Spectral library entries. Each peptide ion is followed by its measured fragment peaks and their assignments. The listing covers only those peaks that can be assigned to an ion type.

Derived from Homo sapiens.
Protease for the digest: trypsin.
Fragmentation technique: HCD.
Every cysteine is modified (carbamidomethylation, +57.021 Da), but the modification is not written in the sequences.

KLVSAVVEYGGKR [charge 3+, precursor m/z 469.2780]
102.06	589	E immonium
112.09	85	R-NH3 immonium
136.08	999	Y immonium
158.09	117	y1-NH3+
175.12	825	y1+
209.13	60	y4++
240.13	202	int. VSA-H2O
242.19	71	b2+
258.15	188	int. VSA
290.66	131	y5++
341.25	86	b3+
346.18	150	y6-H2O++
357.21	139	int. VSAV
360.24	96	y3+
371.23	74	int. LVSA
400.23	81	y4-NH3+
417.26	682	y4+
481.31	64	b5-H2O+
499.32	315	b5+
563.29	73	y5-NH3+
570.40	87	a6+
580.32	746	y5+
598.39	460	b6+
691.35	153	y6-H2O+
697.46	123	b7+
709.36	724	y6+
808.43	391	y7+
907.50	83	y8+
1065.57	115	y10+
ID confidence: 99%

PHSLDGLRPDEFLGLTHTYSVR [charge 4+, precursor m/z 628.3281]
102.06	50	E immonium
110.07	895	H immonium
120.08	491	F immonium
136.08	120	Y immonium
143.12	52	int. GL-CO
158.09	50	y1-NH3+
171.11	45	int. GL
173.13	118	int. SL-CO
175.12	255	y1+
197.13	57	int. LT-H2O
201.12	75	int. SL
207.12	169	a2+
215.14	125	int. LT
225.10	82	int. HS
235.12	999	b2+
239.11	88	int. TH
249.12	46	int. EF-CO
277.12	99	int. EF
361.22	59	y3+
372.69	193	y6-H2O++
381.70	286	y6++
390.20	54	int. EFL
392.15	42	int. DEF
423.22	79	y7-H2O++
432.22	145	y7++
488.76	39	y8++
517.28	75	y9++
524.28	236	y4+
550.26	50	b5+
604.06	310	y21++++
604.31	279	y21++++ 13C
609.30	59	b11++
623.82	259	p-H2O++++
624.07	187	p-NH3++++
625.33	479	y5+
654.35	174	y17+++
682.84	82	b12++
730.38	105	y19+++
744.37	47	y6-H2O+
759.39	525	y20+++
762.39	251	y6+
767.89	154	b14++
805.08	119	y21+++
824.43	56	b15++
845.43	38	y7-H2O+
863.44	162	y7+
1033.54	104	y9+
ID confidence: 99%

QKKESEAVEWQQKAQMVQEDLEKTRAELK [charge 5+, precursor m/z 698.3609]
239.15	280	b2-H2O+
240.13	335	b2-NH3+
260.20	506	y2+
315.14	221	int. WQ
392.20	428	b7-H2O++
392.70	378	b7-NH3++
423.26	136	y7++
441.74	350	b8-H2O++
442.23	374	b8-NH3++
506.26	280	b9-H2O++
544.33	380	y9++
601.84	318	y10++
666.36	463	y11++
673.03	139	y17+++
694.96	178	p-NH3^5
695.16	232	p-NH3^5 13C
695.35	153	p-NH3^5 13C2
712.37	175	b6-H2O+
713.35	153	b6-NH3+
717.42	358	y6+
721.39	329	y12-H2O++
721.88	843	y12-NH3++
730.39	999	y12++
758.41	181	y19+++
779.92	494	y13++
783.40	386	b7-H2O+
784.39	581	b7-NH3+
801.41	254	b7+
820.43	750	y20+++
845.44	358	y14++
863.44	551	y21+++
882.46	244	b8-H2O+
883.45	400	b8-NH3+
891.45	247	b15-NH3++
896.46	169	y22+++
899.95	136	b15++
909.47	321	y15++
936.48	187	y16-NH3++
944.99	832	y16++
956.97	150	b16-NH3++
974.57	382	y8+
1009.04	372	y17++
1012.49	302	b9-NH3+
1029.53	193	b9+
1064.56	263	y18-NH3++
1073.07	285	y18++
1087.65	161	y9+
1128.58	152	y19-NH3++
1202.67	312	y10+
1459.78	185	y12+
ID confidence: 99%